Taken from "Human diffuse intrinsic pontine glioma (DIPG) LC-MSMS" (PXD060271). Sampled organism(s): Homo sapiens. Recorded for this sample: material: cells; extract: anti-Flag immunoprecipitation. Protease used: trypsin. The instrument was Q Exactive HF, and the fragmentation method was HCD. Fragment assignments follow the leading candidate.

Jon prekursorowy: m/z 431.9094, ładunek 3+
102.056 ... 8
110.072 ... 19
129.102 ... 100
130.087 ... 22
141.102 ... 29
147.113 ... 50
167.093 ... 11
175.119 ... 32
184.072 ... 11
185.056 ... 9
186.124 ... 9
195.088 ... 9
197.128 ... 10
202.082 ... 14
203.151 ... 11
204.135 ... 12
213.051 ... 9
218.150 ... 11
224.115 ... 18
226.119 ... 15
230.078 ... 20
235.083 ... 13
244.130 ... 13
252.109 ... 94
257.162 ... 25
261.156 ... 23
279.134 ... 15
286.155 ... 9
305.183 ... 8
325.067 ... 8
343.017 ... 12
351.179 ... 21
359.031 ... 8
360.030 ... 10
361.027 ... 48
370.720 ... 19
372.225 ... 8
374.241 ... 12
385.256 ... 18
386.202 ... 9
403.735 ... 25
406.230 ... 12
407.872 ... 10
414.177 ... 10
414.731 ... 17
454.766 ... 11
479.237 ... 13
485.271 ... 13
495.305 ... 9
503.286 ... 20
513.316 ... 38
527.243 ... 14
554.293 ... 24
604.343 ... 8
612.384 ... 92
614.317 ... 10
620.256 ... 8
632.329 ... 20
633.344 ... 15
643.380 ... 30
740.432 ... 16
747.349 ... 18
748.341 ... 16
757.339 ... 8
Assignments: 147.11 is y1 | 218.15 is y2 | 643.38 is y6 | 740.43 is y7 | 370.72 is y7^2 | 454.77 is y9^2 | 386.20 is b3 | 554.29 is b5 | 129.10 is y1-H2O | 130.09 is y1-NH3 | 633.34 is b6-H2O | 102.06 is E immonium
Shortlist: {"K[Carbamidomethyl]EAPAPPKAEAK": 0.45, "[Carbamidomethyl]-KEAPAPPKAEAK": 0.25, "KE[Carbamidomethyl]APAPPKAEAK": 0.20}
Protein: Large ribosomal subunit protein uL23 (RPL23A, P62750)
Position in protein: 7-18
Species: Homo sapiens